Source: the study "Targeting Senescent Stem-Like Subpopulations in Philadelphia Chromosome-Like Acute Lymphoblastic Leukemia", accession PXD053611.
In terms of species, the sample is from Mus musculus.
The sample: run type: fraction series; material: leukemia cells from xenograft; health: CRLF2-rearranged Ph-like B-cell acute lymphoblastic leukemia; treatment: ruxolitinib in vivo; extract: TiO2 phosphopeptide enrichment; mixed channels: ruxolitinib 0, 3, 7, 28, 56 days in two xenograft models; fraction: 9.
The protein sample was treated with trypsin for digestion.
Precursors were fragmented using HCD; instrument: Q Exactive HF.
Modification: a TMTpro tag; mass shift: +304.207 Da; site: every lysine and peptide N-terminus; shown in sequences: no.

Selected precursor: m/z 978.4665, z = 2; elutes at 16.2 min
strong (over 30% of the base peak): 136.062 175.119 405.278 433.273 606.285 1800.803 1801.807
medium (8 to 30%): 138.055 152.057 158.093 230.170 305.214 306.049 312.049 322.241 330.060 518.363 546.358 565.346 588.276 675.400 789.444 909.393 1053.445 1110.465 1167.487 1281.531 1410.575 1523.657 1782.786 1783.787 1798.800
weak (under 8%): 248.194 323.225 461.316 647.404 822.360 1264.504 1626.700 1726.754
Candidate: QLENGGGSSSESQTDR (very strong)
Modifications: only the fixed ones
Elemental formula: C70[13C]7H127N23[15N]2O34
Error: +1.6 ppm
Share of listed intensity explained: 56%
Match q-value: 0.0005
Protein: Nuclear pore complex protein Nup50 (Nup50, Q9JIH2)
Position in protein: 199-214
Species: Mus musculus
Residues the ladder does not order: G7-S8, S10-E11, S12-D15
Peak annotations: 158.093 y1-NH3, 175.119 y1, 305.214 tag ion, 405.278 a1, 433.273 b1, 518.363 a2, 546.358 b2, 588.276 y5-H2O, 606.285 y5, 647.404 a3, 675.400 b3, 789.444 b4, 822.360 y7, 909.393 y8, 1053.445 y10, 1110.465 y11, 1167.487 y12, 1264.504 y13-NH3, 1281.531 y13, 1410.575 y14, 1523.657 y15